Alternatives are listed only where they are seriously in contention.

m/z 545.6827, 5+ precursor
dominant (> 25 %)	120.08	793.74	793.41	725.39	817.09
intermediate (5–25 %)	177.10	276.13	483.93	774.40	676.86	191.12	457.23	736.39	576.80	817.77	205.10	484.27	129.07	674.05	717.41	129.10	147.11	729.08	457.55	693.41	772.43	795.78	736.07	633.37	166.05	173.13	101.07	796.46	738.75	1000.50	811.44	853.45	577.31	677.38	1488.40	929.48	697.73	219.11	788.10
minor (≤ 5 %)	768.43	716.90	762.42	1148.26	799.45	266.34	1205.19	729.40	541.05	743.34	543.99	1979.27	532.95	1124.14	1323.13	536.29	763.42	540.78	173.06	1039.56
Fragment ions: 166.05 (y1 +M(+15.99)); 576.80 (y10 2+); 676.86 (y12 2+ +SI); 725.39 (y13 2+ +P); 483.93 (y13 3+); 532.95 (y14 3+ +F); 674.05 (y18 3+); 736.07 (y20 3+ +DA); 774.40 (y21 3+ +D); 793.41 (y22 3+ +G); 817.09 (y23 3+ +A); 129.07 (b2 +AG); 276.13 (b3 +F); 101.07 (a2); 173.06 (GD internal); 177.10 (GF-CO internal); 191.12 (FA-CO internal); 205.10 (GF internal); 219.11 (FA internal); 120.08 (immonium F); 793.74 (y22 3+ 13C)
Rank 1: AGFAGDDAPRAVFPSIVGRPRHQGVM(+15.99) 0.90
Mods: oxidation on M26 | Matched intensity: 62% | Backbone bonds with an ion: 11 of 25

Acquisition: The origin of the sample is Homo sapiens. Acquired with HCD fragmentation.